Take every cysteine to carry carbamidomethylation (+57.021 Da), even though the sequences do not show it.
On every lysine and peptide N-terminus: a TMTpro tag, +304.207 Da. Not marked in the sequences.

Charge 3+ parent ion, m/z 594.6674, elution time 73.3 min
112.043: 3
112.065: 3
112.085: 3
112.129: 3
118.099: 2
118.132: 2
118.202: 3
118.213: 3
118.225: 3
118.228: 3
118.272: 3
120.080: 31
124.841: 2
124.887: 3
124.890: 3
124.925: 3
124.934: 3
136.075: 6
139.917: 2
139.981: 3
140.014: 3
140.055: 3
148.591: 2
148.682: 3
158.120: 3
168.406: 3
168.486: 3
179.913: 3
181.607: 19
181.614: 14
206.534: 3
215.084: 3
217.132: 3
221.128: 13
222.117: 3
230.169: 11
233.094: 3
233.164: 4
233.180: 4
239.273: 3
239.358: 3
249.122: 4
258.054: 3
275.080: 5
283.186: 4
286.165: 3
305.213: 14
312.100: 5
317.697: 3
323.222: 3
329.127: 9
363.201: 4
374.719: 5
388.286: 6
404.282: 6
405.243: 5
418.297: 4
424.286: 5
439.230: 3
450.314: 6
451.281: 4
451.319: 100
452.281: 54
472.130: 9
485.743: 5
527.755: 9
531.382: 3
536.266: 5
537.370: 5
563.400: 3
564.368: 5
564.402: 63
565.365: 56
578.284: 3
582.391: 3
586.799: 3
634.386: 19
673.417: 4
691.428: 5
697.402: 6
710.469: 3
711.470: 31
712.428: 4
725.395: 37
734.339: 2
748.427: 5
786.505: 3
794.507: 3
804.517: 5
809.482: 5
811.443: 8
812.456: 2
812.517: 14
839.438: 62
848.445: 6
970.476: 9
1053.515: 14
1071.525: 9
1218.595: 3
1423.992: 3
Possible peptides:
- FLCNMTFLK: 0.99
Mods: only the fixed ones | Formula: C70[13C]14H134N14[15N]4O19S2 | Monoisotopic mass: 1780.9865 Da | Mass error: -3.4 ppm | Backbone bonds with an ion: 8 of 8 | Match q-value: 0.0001 | Protein's organism: Homo sapiens | Neutral mass: 1780.980 Da | Residues the ladder does not order: none
Peak annotations: 451.319: y(1), 564.402: y(2), 711.470: y(3), 812.517: y(4), 452.281: b(1), 565.365: b(2), 725.395: b(3), 839.438: b(4), 970.476: b(5), 1071.525: b(6), 1218.595: b(7), 794.507: y(4)-H2O, 1053.515: b(6)-H2O, 424.286: a(1), 537.370: a(2), 697.402: a(3), 811.443: a(4), 215.084: int(MT-H2O), 221.128: int(TF-CO), 233.094: int(MT), 249.122: int(TF), 275.080: int(CN), 120.080: imm F, 305.213: intact tag

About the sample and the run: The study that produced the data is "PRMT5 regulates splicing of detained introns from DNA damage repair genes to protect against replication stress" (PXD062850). Sample species: Homo sapiens. Sample conditions: material: Merkel cell carcinoma cells. enzyme=trypsin. Spectra were acquired by HCD fragmentation; the instrument was Orbitrap Eclipse.